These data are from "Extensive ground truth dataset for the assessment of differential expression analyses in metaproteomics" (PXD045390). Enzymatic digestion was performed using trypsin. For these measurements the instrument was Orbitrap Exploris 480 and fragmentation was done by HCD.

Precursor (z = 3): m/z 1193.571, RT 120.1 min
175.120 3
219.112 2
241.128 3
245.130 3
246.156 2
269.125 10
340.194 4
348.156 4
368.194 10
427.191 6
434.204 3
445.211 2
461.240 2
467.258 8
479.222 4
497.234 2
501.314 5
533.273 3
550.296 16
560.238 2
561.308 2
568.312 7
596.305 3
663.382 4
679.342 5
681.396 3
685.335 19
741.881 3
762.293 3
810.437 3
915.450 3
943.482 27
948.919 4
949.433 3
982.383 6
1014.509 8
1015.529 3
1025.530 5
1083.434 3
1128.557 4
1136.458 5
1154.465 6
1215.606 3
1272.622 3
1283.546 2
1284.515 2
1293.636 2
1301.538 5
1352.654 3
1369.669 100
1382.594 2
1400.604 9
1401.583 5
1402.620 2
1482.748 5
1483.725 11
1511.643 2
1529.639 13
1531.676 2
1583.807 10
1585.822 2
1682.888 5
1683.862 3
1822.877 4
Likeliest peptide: LMAEDSDGYTAFVEPGNVVTLPGSNAPETDAALAR
Match confidence: 0.99
Modified residues: none
Formula: C154H240N40O56S
Calculated monoisotopic mass: 3577.6883 Da
Explained intensity: 74%
Bond coverage: 22 of 34
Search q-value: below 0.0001
From protein: AMP nucleosidase (amn, Q1MJ87)
Residues: 236-270
Observed mass: 3577.691 Da
Order not shown by the fragments: L1-M2, A3-E4, S6-D7, G8-Y9, P15-V18, P27-D30, A31-L33
Assigned peaks: 175.120 y1 | 219.112 int AF | 245.130 b2 | 246.156 y2 | 269.125 int PGN | 368.194 int PGNV | 427.191 int PGSNA | 445.211 b4 | 467.258 int PGNVV | 501.314 y5 | 560.238 b5 | 568.312 int PGNVVT | 685.335 y14++ | 741.881 y15++ | 762.293 b7 | 943.482 y9 | 982.383 b9 | 1014.509 y10 | 1025.530 y21++ | 1083.434 b10 | 1128.557 y11 | 1136.458 b11-H2O | 1154.465 b11 | 1215.606 y12 | 1272.622 y13 | 1283.546 b12-H2O | 1301.538 b12 | 1352.654 y14-NH3 | 1369.669 y14 | 1382.594 b13-H2O | 1400.604 b13 | 1482.748 y15 | 1511.643 b14-H2O | 1529.639 b14 | 1583.807 y16 | 1682.888 y17